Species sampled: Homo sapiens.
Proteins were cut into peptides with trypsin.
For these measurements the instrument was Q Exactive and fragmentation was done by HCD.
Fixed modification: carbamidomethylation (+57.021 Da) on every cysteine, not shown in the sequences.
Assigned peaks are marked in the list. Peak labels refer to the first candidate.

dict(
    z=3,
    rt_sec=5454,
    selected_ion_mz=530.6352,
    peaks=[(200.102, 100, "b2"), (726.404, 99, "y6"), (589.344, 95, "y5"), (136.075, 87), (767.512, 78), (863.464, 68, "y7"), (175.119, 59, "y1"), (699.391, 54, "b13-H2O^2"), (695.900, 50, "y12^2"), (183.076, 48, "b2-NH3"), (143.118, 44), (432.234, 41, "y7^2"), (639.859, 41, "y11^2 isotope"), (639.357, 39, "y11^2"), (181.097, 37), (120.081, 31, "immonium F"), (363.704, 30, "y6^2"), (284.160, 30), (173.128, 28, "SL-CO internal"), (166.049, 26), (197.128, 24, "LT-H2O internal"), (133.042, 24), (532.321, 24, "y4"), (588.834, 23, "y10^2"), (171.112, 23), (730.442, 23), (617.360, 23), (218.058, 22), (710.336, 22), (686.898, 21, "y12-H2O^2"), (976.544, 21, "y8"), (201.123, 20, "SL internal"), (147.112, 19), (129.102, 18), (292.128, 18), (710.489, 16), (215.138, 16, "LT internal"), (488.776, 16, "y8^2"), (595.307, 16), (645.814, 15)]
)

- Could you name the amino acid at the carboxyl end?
  It is arginine (R).

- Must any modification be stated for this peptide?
  No.

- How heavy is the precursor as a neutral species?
  The value is 1588.884 Da, the product of (m/z − 1.00728) and 3.

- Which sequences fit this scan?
  AQLTSLLHHGPFLR (99%)

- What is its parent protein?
  Monocarboxylate transporter 13 (SLC16A13, Q7RTY0), residues 205 to 218.

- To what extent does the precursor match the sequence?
  Error 0.0 ppm vs. calculated m/z 530.6352.

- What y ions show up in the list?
  y1, y4, y5, y6, y7, y8, y10, y11 and y12.

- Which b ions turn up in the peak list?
  b2.